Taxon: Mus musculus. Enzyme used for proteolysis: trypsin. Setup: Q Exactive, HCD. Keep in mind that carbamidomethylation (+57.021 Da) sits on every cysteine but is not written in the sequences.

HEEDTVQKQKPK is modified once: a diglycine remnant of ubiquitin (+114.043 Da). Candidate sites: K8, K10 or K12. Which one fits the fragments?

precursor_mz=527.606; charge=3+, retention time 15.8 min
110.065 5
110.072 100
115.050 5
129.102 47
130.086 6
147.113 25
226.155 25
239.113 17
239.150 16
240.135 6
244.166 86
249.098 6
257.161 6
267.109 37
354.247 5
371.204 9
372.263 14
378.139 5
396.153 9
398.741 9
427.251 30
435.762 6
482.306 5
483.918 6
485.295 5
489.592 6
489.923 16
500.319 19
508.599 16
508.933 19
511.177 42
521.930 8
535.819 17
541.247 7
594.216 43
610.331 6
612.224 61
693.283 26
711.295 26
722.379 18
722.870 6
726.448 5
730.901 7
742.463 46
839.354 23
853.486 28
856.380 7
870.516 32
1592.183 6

The modification is assigned to K8: HEEDTVQK[+114.0429]QKPK. Localization to K8 is in line with y3 at 372.263, y4 at 500.319 and b8^2 at 541.247; localization to K10 is not. Checked against y1 at 147.113, y2 at 244.166 and y4 at 500.319: K8 fits, no fit for K12.

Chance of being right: 99%
Fragment assignments:
110.072	immonium H
129.102	y1-H2O
130.086	y1-NH3
147.113	y1
226.155	y2-H2O
239.113	a2
244.166	y2
249.098	b2-H2O
257.161	internal QK
267.109	b2
371.204	internal QK[+114.0429]
372.263	y3
378.139	b3-H2O
396.153	b3
427.251	y6-NH3^2
435.762	y6^2
482.306	y4-H2O
485.295	y7^2
500.319	y4
511.177	b4
521.930	p-NH3^3
535.819	y8^2
541.247	b8^2
594.216	b5-H2O
612.224	b5
693.283	b6-H2O
711.295	b6
722.379	y11^2
742.463	y5
839.354	b7
853.486	y6-NH3
870.516	y6